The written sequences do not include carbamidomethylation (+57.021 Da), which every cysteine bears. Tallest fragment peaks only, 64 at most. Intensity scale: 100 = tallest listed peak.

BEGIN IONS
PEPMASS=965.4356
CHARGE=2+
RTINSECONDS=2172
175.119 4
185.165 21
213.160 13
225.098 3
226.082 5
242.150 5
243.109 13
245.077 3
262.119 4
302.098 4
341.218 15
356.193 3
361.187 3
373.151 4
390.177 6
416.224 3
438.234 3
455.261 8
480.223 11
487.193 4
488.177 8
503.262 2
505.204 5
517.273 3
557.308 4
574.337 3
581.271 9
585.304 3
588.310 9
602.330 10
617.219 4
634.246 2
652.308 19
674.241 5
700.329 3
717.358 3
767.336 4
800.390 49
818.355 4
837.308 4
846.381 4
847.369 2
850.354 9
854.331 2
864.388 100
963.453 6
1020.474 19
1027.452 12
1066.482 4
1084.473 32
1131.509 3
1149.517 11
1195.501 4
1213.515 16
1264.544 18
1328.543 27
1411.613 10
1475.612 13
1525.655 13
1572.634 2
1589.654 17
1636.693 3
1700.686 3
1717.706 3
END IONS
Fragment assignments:
mz,ion
175.119,y1+
480.223,y4+
581.271,y5+
652.308,y6+
767.336,y7+
864.388,y8+
1027.452,y9+
1084.473,y10+
1213.515,y11+
1328.543,y12+
1475.612,y13+
1589.654,y14+
1717.706,y15+
213.160,b2+
341.218,b3+
455.261,b4+
602.330,b5+
717.358,b6+
1066.482,b9+
416.224,y4-CH4SO+
517.273,y5-CH4SO+
588.310,y6-CH4SO+
800.390,y8-CH4SO+
846.381,y8-H2O+
847.369,y8-NH3+
963.453,y9-CH4SO+
1020.474,y10-CH4SO+
1149.517,y11-CH4SO+
1195.501,y11-H2O+
1264.544,y12-CH4SO+
1411.613,y13-CH4SO+
1525.655,y14-CH4SO+
1572.634,y14-NH3+
1700.686,y15-NH3+
850.354,y15-H2O++
438.234,b4-NH3+
585.304,b5-NH3+
700.329,b6-NH3+
185.165,a2+
574.337,a5+
242.150,int(IQ)
243.109,int(QN)
245.077,int(DE)
262.119,int(NF)
302.098,int(DEG)
356.193,int(IQN)
390.177,int(QNF)
503.262,int(IQNF)
505.204,int(QNFD)
Peptide call: VIQNFDEGYPDATGTM(ox)R
Confidence in the match: very high, 99%
Chemical formula: C82H124N22O30S
Theoretical neutral mass: 1928.8574 Da
Error: -0.4 ppm
Bond coverage: 13 of 16
Protein: Slr1855 protein (slr1855, P73606)
Protein positions: 49-65
Taxon: Synechocystis sp.
Order not shown by the fragments: V1-I2, G14-M16

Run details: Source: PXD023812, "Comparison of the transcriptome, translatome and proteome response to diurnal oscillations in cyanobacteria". This sample is of Synechocystis sp. PCC 6803 substr. GT-I origin. Conditions of this sample: strain: PCC 6803 substrain GT-I; material: cells; medium: BG-11; setting: turbidostat photobioreactor, artificial day-night light regime, 7% CO2. Peptides were produced with trypsin as the protease. Fragmentation: HCD; instrument: Q Exactive HF.